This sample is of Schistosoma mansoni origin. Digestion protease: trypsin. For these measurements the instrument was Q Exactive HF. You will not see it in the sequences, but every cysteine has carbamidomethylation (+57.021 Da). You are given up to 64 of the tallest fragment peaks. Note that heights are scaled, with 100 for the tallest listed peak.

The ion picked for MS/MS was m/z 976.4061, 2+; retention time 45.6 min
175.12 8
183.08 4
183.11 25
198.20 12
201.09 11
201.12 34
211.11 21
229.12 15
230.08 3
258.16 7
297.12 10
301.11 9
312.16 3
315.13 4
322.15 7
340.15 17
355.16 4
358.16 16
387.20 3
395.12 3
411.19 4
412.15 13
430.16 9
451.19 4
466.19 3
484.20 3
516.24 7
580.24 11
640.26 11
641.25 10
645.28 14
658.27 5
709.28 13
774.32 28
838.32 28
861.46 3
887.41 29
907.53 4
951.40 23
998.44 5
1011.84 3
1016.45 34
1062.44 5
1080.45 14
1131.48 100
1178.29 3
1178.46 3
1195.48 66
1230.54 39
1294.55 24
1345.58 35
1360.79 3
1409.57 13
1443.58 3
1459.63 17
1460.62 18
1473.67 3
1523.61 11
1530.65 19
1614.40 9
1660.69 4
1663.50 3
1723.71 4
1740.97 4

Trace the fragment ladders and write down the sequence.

The neutral mass calculated from the precursor m/z 976.4061 and charge 2+ is 1950.798 Da.

Reading the y ions from the C-terminus, with water plus a proton (19.018) as the start:
y1 175.12: +156.10 = R
y2 322.15: +147.03 = M(+15.99)
y3 451.19: +129.04 = E
y4 580.24: +129.05 = E
y5 709.28: +129.04 = E
y6 838.32: +129.04 = E
y7 951.40: +113.08 = L/I
y8 1080.45: +129.05 = E
y9 1195.48: +115.03 = D
y10 1294.55: +99.07 = V
y11 1409.57: +115.02 = D
y12 1523.61: +114.04 = N
Difference between MH+ and the last y ion: 428.19 = a gap (residues unknown)

We read the b series from the N-terminus, starting from a proton (1.007):
b2 229.12: +228.11 = a gap that could be D + L/I, or E + V, or M + P
b3 358.16: +129.04 = E
b ion 658.27: +300.11 = a gap that could be H + Y, or N + W

Given the precursor mass, the b ion at 358.16 and the y ion at 1523.61 break bonds that are 71.04 apart: A

From these steps alone: {228.11}EANDVDELEEEEM(ox)R. Any L could be I.

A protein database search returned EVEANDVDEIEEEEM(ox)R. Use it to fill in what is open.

228.11: EV, 228.111 by calculation
Calculated mass 1950.800 Da; observed 1950.798 Da.

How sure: near certain, 99%
Labelled peaks: 1131.48 is y9-CH4SO+; 1195.48 is y9+; 1230.54 is y10-CH4SO+; 1345.58 is y11-CH4SO+; 201.12 is a2+; 1016.45 is y8-CH4SO+; 887.41 is y7-CH4SO+; 838.32 is y6+; 774.32 is y6-CH4SO+; 1294.55 is y10+; 951.40 is y7+; 211.11 is b2-H2O+; 1530.65 is y13-CH4SO+; 340.15 is b3-H2O+; 358.16 is b3+; 229.12 is b2+; 1080.45 is y8+; 645.28 is y5-CH4SO+; 1409.57 is y11+; 709.28 is y5+; 1523.61 is y12+; 201.09 is int EA; 640.26 is b6-H2O+; 580.24 is y4+; 297.12 is int EAN-H2O; 641.25 is b6-NH3+; 430.16 is int EAND; 301.11 is int AND; 175.12 is y1+; 322.15 is y2+; 258.16 is y2-CH4SO+; 516.24 is y4-CH4SO+; 658.27 is b6+; 1062.44 is y8-H2O+; 451.19 is y3+; 1723.71 is y14+; 411.19 is b4-H2O+; 183.08 is int EA-H2O; 315.13 is int EAN; 230.08 is int ND; 387.20 is y3-CH4SO+; 1178.46 is y9-NH3+